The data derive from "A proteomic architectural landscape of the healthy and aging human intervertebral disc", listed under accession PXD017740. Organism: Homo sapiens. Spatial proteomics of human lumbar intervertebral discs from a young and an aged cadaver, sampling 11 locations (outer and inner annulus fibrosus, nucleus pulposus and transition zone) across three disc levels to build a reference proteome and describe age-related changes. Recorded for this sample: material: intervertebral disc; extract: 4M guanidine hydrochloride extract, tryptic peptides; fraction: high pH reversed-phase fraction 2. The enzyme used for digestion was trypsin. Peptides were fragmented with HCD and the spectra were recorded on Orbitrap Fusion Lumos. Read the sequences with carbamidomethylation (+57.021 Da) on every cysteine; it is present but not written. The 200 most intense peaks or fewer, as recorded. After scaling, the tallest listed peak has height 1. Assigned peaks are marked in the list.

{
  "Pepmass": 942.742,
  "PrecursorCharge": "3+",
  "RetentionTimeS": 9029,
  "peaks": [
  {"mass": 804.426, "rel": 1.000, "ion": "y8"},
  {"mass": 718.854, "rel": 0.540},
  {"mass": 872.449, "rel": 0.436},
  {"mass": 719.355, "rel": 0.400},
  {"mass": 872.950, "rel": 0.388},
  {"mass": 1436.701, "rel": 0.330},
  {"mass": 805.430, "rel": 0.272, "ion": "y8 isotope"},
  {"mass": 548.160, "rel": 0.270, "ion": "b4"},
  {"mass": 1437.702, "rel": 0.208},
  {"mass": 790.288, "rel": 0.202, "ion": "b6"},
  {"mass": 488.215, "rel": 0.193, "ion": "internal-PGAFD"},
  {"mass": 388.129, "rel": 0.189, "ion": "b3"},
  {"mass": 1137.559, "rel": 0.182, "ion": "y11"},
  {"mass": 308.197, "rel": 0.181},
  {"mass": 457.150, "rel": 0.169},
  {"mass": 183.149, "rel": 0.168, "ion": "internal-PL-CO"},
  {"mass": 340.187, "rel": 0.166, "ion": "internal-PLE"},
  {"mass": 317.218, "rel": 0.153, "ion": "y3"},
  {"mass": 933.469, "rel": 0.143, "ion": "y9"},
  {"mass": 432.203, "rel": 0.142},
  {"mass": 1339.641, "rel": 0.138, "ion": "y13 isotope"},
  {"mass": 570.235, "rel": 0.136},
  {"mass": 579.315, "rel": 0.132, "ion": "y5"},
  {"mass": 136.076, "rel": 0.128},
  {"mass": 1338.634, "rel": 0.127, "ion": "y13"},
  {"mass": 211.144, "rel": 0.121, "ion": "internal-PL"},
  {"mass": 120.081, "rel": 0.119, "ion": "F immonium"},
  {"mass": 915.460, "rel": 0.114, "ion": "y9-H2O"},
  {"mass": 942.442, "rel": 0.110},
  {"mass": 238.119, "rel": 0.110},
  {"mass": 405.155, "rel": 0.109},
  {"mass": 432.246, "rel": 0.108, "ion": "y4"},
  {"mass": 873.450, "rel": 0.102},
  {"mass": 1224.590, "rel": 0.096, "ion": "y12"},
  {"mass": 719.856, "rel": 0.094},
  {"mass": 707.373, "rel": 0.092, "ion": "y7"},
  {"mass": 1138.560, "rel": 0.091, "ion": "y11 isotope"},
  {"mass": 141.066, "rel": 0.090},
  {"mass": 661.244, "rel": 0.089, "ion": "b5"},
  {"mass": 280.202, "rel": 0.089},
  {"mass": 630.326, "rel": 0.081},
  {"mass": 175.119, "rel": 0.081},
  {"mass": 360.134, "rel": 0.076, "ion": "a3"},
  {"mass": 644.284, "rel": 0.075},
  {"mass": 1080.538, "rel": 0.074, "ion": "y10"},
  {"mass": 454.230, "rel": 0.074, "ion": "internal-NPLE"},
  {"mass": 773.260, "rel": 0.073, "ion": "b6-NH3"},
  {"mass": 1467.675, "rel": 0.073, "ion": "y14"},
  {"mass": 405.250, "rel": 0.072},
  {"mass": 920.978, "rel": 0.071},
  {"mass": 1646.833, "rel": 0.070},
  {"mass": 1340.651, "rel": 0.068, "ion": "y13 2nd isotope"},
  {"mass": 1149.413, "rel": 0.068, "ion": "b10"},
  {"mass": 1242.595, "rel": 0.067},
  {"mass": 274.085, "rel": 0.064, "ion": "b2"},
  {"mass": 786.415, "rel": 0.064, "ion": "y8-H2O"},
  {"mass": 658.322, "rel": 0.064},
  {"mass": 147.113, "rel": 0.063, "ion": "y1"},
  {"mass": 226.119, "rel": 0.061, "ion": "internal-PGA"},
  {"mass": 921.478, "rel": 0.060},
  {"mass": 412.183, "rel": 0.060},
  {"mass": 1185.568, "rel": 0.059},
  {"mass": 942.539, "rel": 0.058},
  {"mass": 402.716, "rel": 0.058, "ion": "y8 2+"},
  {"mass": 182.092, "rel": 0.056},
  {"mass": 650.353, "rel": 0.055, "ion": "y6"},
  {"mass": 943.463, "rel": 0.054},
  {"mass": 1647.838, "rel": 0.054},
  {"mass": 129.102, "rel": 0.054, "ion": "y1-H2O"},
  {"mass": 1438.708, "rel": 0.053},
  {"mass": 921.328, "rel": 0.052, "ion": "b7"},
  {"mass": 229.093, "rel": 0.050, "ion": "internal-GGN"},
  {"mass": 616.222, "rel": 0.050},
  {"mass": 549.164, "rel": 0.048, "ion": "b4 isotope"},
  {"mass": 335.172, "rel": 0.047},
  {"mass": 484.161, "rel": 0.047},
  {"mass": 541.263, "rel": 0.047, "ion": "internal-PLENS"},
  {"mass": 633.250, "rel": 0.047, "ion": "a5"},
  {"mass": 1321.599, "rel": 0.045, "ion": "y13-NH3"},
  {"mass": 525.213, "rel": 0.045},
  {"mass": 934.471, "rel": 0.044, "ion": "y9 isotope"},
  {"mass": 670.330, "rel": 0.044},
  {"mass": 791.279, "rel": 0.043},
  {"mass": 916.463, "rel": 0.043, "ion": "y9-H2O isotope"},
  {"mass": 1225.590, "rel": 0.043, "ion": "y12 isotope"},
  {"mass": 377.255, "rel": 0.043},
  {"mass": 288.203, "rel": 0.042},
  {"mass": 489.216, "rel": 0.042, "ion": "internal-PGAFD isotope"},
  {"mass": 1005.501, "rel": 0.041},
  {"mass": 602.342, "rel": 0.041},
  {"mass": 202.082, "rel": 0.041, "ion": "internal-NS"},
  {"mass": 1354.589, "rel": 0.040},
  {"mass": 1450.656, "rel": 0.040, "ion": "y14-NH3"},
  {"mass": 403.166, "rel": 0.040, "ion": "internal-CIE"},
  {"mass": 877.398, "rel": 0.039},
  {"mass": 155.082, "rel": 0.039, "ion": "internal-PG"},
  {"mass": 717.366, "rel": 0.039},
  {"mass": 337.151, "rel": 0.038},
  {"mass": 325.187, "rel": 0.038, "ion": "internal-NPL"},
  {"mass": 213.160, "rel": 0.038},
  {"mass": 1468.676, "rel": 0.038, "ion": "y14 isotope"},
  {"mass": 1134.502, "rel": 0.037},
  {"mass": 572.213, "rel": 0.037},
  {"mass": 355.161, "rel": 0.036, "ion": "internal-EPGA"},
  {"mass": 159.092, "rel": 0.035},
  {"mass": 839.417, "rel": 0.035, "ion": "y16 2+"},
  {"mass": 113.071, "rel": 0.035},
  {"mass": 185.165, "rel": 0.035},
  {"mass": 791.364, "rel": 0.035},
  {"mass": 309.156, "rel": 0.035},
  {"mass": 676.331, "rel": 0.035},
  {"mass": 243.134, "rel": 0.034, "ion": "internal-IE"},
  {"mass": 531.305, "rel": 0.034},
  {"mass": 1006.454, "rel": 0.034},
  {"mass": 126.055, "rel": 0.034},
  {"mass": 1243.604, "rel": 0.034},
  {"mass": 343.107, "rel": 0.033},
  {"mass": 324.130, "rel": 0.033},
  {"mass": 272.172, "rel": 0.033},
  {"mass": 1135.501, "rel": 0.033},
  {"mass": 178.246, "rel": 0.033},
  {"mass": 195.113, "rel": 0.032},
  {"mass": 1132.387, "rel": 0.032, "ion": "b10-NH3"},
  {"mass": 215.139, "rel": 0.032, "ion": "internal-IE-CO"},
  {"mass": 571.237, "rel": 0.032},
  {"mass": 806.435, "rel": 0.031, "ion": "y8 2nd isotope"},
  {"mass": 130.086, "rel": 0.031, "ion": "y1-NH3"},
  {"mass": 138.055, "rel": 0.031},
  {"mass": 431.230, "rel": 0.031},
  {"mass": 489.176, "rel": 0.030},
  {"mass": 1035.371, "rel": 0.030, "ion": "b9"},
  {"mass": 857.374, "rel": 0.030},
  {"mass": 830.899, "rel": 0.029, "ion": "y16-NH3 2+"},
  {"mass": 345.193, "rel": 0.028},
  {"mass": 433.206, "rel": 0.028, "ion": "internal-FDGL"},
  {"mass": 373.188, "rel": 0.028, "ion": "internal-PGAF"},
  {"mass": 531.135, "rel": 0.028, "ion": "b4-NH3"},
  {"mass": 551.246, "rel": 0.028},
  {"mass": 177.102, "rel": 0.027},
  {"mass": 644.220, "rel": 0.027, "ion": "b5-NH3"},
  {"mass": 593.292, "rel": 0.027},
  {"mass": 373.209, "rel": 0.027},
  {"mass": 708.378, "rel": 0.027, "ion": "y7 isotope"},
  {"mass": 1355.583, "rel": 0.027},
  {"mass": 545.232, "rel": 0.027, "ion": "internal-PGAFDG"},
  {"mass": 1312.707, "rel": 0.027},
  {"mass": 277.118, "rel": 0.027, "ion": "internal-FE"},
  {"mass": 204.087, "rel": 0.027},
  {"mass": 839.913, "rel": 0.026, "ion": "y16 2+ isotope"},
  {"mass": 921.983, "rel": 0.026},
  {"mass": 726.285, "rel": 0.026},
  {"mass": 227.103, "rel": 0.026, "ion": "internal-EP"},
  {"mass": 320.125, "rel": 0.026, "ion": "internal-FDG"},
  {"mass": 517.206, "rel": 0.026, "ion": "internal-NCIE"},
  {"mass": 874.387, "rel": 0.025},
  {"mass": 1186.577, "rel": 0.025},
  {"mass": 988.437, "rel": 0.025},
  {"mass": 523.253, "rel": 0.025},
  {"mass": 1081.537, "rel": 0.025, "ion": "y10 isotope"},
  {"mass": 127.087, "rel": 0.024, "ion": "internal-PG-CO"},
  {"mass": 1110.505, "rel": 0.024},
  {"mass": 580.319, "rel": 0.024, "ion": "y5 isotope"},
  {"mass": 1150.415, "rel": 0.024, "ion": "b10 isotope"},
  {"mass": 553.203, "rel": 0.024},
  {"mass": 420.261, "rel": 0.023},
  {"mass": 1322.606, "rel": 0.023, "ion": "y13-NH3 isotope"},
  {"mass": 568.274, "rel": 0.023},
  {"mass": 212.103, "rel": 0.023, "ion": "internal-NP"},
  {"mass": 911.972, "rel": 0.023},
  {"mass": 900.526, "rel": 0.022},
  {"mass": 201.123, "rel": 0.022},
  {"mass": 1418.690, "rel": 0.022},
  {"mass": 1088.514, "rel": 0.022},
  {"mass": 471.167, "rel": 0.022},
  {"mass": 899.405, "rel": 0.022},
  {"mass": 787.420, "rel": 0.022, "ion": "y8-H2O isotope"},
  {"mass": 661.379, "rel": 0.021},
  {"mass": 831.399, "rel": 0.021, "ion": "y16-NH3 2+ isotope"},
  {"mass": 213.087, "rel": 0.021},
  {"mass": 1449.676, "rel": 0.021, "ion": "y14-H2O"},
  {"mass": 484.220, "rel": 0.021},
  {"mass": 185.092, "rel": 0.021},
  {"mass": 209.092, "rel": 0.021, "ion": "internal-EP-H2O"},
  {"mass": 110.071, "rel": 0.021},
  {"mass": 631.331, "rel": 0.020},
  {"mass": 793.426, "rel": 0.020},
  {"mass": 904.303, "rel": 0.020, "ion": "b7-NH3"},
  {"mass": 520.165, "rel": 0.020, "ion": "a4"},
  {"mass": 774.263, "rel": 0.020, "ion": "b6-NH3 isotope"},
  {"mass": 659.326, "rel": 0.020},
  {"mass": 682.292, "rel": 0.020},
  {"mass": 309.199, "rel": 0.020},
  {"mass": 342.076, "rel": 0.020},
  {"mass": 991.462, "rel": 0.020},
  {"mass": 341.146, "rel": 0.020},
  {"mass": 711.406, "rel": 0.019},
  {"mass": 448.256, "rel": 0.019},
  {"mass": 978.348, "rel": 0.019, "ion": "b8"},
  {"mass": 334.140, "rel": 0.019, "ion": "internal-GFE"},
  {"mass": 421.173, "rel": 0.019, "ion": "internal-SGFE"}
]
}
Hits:
- (fo)-NMNCIEMGGNPLENSGFEPGAFDGLK | high
Formula: C119H180N32O42S3
Calculated monoisotopic mass: 2825.2095 Da
Intensity explained: 49%
Bonds covered: 22 of 25
Order taken from the database: N1-M2, P11-L12, G24-L25